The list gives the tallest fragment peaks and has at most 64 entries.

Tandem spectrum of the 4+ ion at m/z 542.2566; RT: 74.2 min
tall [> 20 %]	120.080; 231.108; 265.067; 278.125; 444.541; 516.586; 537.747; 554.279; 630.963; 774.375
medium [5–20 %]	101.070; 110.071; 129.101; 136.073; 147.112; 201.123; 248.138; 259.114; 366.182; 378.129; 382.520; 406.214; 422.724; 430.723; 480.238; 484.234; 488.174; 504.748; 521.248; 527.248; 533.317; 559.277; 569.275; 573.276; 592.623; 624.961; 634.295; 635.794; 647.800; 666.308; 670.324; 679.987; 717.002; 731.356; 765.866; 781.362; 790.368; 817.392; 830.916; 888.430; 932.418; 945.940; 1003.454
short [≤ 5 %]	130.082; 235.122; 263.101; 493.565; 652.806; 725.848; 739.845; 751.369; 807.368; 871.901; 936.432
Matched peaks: a1 101.07; H immonium 110.07; F immonium 120.08; y1-H2O 129.10; y1 147.11; a2 248.14; int(FD) 263.10; int(FDD) 378.13; y3 406.21; y12+++ 484.23; b4-H2O 488.17; b9-H2O++ 504.75; y13+++ 516.59; y14+++ 554.28; y4 569.28; b10-H2O++ 573.28; y15+++ 592.62; y16+++ 630.96; y11++ 647.80; b12-H2O++ 666.31; y5 670.32; y17+++ 679.99; y12++ 725.85; b13-H2O++ 739.85; y13-NH3++ 765.87; y13++ 774.38; b14-H2O++ 790.37; y6 817.39; y14++ 830.92; b15-H2O++ 871.90; y15++ 888.43; y7 932.42; y16++ 945.94; y8 1003.45
Candidate: QFDDIPRPGHADFTYQMK
Confidence: 0.99
Close rivals: none
PTMs: none | Calculated mass: 2165.0000 Da | Mass error: -1.3 ppm | Share of listed intensity explained: 54% | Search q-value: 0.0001

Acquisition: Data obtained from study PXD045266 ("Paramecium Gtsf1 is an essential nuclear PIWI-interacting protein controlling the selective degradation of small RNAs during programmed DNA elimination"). The sample material stems from Paramecium triaurelia. Sample conditions: strain: 51; material: whole cells; time: about 1.5 h before onset of autogamy; extract: anti-FLAG immunoprecipitation. The digestion used trypsin. Measurements were performed with LTQ Orbitrap Elite as the instrument.